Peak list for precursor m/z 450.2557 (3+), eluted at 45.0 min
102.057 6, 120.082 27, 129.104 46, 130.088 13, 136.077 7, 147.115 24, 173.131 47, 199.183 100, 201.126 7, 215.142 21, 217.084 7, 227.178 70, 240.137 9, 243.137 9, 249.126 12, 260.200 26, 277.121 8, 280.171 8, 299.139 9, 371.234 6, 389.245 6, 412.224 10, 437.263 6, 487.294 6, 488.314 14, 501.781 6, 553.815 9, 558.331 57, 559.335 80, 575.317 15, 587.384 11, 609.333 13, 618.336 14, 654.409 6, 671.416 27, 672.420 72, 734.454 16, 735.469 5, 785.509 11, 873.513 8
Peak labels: 147.115 is y(1), 260.200 is y(2), 389.245 is y(3), 488.314 is y(4), 587.384 is y(5), 734.454 is y(6), 553.815 is y(9)^2+, 618.336 is y(10)^2+, 243.137 is b(2), 129.104 is y(1)-H2O, 130.088 is y(1)-NH3, 371.234 is y(3)-H2O, 487.294 is y(8)-H2O^2+, 609.333 is y(10)-H2O^2+, 215.142 is a(2), 102.057 is Imm-E, 120.082 is Imm-F
Best hit: IEDEKFVVELK - confident
PTMs: none; Formula: C62H101N13O20; Monoisotopic mass: 1347.7286 Da; Precursor mass error: +12.4 ppm; Explained intensity: 31%; Cleavages seen: 8 of 10; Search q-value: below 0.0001; Neutral mass: 1347.745 Da; Order not fixed by the main ion series: D3-K5

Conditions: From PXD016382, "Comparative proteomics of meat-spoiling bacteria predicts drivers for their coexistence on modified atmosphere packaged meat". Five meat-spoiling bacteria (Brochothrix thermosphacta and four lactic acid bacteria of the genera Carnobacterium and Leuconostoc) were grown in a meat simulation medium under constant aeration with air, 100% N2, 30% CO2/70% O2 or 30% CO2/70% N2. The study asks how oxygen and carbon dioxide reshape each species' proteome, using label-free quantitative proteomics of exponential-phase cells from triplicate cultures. Experimental condition: material: bacterial cells; medium: meat simulation medium; time: exponential growth phase. The protease used was trypsin. For these measurements the instrument was Q Exactive HF-X and fragmentation was done by HCD.